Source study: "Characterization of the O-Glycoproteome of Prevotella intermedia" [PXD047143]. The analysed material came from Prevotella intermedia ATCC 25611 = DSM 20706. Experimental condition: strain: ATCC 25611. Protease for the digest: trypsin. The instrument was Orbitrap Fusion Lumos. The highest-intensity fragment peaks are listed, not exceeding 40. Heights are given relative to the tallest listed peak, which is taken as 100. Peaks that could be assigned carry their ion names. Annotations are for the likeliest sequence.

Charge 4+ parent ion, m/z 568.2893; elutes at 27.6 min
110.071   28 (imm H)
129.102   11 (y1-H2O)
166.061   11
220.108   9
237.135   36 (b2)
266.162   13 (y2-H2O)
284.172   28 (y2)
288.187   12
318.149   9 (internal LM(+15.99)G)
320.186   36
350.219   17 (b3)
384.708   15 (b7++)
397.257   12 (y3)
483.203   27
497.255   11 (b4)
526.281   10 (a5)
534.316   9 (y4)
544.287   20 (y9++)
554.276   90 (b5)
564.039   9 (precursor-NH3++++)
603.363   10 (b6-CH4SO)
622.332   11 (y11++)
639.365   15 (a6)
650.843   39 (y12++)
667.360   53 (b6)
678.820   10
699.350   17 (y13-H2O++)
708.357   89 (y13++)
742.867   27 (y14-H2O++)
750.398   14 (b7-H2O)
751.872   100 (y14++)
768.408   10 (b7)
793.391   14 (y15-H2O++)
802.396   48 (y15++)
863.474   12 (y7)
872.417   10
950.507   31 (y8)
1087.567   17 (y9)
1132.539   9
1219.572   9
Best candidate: VHLM(+15.99)GLTSN(+0.98)GGVHSSLEHLHK [99%]
PTMs: oxidation on M4 and deamidation on N9 | Chemical formula: C97H156N30O31S | Calculated mass: 2269.1274 Da | Error: +0.3 ppm | Share of listed intensity explained: 86% | From protein: 2,3-bisphosphoglycerate-independent phosphoglycerate mutase (gpmI, A0A2D3NC18) | Species: Prevotella intermedia